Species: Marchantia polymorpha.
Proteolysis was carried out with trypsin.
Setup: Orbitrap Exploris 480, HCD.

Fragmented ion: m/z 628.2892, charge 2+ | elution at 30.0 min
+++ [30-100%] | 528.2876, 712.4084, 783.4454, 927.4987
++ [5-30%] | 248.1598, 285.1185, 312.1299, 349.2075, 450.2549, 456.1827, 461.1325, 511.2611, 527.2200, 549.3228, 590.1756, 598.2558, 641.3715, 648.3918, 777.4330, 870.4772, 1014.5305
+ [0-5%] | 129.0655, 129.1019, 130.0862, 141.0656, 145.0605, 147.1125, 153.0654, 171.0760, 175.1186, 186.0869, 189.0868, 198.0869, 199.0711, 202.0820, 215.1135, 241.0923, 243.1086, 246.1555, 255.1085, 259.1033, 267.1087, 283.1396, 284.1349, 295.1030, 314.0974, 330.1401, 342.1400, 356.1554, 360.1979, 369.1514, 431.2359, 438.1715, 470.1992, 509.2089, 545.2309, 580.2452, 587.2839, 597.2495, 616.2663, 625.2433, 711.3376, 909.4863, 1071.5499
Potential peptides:
1. ESDM(ox)EVVTTTK - 90%
Precursor error: -0.9 ppm | Bonds covered: 7 of 10 | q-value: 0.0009 | Precursor neutral mass: 1254.564 Da | Order not shown by the fragments: E1-M4
Interpreted peaks: y1 at 147.1125; y2 at 248.1598; y3 at 349.2075; y4 at 450.2549; y5 at 549.3228; y6 at 648.3918; y7 at 777.4330; y1-H2O at 129.1019; y1-NH3 at 130.0862; b2-H2O at 199.0711; b3-H2O at 314.0974; b4-H2O at 461.1325; b5-H2O at 590.1756; a2 at 189.0868
Likely co-fragmented peptide: AGGGSGSAAIPANAR [z=2] - b2 at 129.0655; y1 at 175.1186; b3 at 186.0869; b4 at 243.1086; y2 at 246.1555; b5 at 330.1401; y3 at 360.1979; y4 at 431.2359; y5 at 528.2876; b8 at 545.2309; b9 at 616.2663; y6 at 641.3715; y7 at 712.4084; y8 at 783.4454; y9 at 870.4772; y10 at 927.4987; y11 at 1014.5305; y12 at 1071.5499